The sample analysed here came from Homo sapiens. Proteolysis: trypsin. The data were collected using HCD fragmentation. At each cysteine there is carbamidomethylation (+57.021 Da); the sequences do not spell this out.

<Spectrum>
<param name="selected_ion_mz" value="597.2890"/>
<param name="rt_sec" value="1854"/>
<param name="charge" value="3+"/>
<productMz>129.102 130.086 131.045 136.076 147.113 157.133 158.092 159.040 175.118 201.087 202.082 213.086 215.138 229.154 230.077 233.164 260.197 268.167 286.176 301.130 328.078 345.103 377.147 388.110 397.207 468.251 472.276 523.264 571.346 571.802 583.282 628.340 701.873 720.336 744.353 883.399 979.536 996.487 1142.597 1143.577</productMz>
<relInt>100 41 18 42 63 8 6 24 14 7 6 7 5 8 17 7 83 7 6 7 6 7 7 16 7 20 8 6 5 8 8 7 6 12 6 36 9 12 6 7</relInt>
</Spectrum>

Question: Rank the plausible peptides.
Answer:
1) [Carbamyl]-DNDFIYHDRVPDLK [secure, 99%]

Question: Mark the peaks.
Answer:
- y1-H2O, 129.102
- y1-NH3, 130.086
- a1, 131.045
- Y immonium, 136.076
- y1, 147.113
- b1, 159.040
- int(ND-CO), 202.082
- int(PD), 213.086
- int(ND), 230.077
- y2, 260.197
- y5++, 286.176
- int(YH), 301.130
- int(NDF), 377.147
- b3, 388.110
- y11+++, 468.251
- y4, 472.276
- y5, 571.346
- y9++, 571.802
- y10++, 628.340
- y11++, 701.873
- y8, 979.536
- y9, 1142.597